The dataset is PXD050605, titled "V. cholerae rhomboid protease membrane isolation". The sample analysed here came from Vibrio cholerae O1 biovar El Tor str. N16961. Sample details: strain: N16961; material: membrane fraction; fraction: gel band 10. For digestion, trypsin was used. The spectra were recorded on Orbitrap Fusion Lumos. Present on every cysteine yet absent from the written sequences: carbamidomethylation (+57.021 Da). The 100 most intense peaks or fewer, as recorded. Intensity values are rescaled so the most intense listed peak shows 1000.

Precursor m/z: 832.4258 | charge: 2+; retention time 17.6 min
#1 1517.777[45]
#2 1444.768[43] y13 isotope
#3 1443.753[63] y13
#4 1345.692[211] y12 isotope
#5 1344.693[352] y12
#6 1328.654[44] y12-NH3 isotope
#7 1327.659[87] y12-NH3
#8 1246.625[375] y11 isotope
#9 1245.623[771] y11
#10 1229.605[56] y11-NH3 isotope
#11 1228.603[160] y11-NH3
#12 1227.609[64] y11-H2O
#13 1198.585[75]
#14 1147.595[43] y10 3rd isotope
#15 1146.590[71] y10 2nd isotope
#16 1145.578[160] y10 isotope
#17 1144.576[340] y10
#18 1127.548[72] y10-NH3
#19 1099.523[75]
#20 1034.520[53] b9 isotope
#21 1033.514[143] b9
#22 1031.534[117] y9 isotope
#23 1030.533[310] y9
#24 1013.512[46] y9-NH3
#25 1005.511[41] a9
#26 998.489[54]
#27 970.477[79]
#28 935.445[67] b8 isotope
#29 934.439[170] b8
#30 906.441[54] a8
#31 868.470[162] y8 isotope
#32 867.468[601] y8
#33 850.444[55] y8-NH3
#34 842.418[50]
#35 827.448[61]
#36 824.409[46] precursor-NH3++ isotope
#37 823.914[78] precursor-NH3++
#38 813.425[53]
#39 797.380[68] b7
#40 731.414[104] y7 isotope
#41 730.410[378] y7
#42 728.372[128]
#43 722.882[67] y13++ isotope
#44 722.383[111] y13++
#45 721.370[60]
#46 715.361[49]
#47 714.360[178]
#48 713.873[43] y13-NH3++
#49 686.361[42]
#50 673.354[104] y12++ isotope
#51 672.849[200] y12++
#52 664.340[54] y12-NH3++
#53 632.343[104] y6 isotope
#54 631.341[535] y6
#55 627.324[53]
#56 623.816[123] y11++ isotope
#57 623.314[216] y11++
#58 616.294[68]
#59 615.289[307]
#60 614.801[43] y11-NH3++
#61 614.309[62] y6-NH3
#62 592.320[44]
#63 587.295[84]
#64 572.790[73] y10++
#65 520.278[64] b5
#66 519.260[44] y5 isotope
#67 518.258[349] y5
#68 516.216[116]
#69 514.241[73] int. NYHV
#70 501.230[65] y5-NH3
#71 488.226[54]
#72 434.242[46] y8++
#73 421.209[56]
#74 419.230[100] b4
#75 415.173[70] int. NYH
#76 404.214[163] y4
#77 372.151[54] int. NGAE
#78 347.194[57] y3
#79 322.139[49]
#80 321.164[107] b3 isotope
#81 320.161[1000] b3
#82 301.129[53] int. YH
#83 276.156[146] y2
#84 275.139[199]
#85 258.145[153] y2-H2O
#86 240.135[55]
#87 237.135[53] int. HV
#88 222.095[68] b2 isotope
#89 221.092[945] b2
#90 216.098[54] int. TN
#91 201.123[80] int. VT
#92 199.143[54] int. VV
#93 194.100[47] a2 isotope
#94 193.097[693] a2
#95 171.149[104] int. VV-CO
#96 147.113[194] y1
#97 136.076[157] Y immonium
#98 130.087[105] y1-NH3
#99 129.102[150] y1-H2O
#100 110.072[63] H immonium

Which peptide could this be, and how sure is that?
1) GYVVTNYHVINGAEK (confident, 99%)

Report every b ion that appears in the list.
b2, b3, b4, b5, b7, b8 and b9.

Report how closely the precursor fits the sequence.
The mass error is +0.3 ppm, as the calculated m/z is 832.4256.

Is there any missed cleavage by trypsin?
No missed cleavages.

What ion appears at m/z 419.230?
The signal at m/z 419.230 is annotated b4: the first 4 residues (GYVV), charge 1+.